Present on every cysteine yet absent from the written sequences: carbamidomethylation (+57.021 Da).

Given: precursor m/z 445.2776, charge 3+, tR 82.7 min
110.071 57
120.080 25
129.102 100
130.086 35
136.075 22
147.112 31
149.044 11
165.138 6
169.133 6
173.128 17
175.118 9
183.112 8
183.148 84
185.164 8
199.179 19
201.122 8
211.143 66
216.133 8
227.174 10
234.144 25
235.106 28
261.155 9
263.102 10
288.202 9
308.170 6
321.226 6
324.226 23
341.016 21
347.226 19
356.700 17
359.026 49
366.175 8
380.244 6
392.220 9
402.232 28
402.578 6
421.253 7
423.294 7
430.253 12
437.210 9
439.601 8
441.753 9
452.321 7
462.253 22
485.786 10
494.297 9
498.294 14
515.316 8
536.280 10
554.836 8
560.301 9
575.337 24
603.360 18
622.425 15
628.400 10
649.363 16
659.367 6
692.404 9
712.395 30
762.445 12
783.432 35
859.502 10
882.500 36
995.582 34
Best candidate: KPLIVAHLDLSK - 0.99
Mass error: -1.5 ppm
Annotated peaks:
110.071  immonium H
129.102  y1-H2O
130.086  y1-NH3
147.112  y1
173.128  LS-CO internal
183.112  LS-H2O internal
183.148  PL-CO internal
199.179  LI-CO internal
201.122  LS internal
211.143  PL internal
216.133  y2-H2O
227.174  LI internal
234.144  y2
308.170  VAH internal
321.226  b3-H2O
324.226  PLI internal
347.226  y3
356.700  y6^2
366.175  HLD internal
380.244  b7^2
392.220  y7^2
402.578  y11^3
421.253  IVAH internal
423.294  PLIV internal
437.210  AHLD internal
439.601  precursor-NH3^3
441.753  y8^2
452.321  b4
462.253  y4
485.786  b9-NH3^2
494.297  b9^2
498.294  y9^2
554.836  y10^2
575.337  y5
603.360  y11^2
622.425  b6
712.395  y6
783.432  y7
882.500  y8
995.582  y9

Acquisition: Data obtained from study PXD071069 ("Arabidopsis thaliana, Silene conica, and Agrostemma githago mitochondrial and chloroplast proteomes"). Experimental condition: organism: Arabidopsis thaliana; strain: Col-0; material: purified chloroplasts from rosette leaves; time: about 9 weeks after sowing; medium: potting mix, short day (10 h light); extract: PreOmics iST lysis, S-trap tryptic digest. Cleaved with trypsin. Fragmentation was carried out by HCD, with Q Exactive HF as the instrument.